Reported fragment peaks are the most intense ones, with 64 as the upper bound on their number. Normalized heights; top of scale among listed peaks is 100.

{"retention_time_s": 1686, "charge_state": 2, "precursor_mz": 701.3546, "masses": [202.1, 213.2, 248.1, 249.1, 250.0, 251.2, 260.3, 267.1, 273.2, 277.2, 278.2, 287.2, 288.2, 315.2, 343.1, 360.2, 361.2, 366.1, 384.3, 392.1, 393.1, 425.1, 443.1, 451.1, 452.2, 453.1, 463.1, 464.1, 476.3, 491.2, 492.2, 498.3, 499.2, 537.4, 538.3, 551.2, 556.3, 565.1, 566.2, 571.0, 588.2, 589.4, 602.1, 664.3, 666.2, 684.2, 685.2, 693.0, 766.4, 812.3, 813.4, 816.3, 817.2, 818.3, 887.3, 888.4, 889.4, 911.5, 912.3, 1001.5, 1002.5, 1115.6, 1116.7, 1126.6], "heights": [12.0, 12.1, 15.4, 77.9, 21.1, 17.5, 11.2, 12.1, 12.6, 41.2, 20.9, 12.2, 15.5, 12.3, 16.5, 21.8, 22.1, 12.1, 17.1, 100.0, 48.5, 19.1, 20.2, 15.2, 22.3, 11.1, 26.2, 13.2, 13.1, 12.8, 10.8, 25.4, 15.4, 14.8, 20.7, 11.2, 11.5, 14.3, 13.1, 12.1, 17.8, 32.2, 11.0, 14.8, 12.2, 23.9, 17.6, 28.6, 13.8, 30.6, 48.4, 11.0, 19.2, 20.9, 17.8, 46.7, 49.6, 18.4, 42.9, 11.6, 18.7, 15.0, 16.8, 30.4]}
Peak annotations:
* 248.1 = y2 +TK
* 361.2 = y3 +I
* 498.3 = y4 +H
* 812.3 = y7 +GQE
* 911.5 = y8 +V
* 277.2 = b2 +FE
* 392.1 = b3 +D
* 491.2 = b4 +V
* 343.1 = y3-18
* 887.3 = b8-17
* 249.1 = a2
* 463.1 = a4
Likeliest peptide: FEDVVGQEHITK 0.99
Modifications: none | Chemical formula: C62H96N16O21 | Calculated mass: 1400.6936 Da | Error: +0.8 ppm | Matched intensity: 29% | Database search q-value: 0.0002 | From protein: DNA polymerase III subunit tau (dnaX, P09122) | Taxon: Bacillus subtilis | Measured neutral mass: 1400.695 Da

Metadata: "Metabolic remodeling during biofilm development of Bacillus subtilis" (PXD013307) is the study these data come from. This one is from Bacillus subtilis subsp. subtilis NCIB 3610 = ATCC 6051 = DSM 10. Protein digestion was performed with trypsin. The fragmentation method was HCD. Fragment m/z values are accurate only to about 0.5.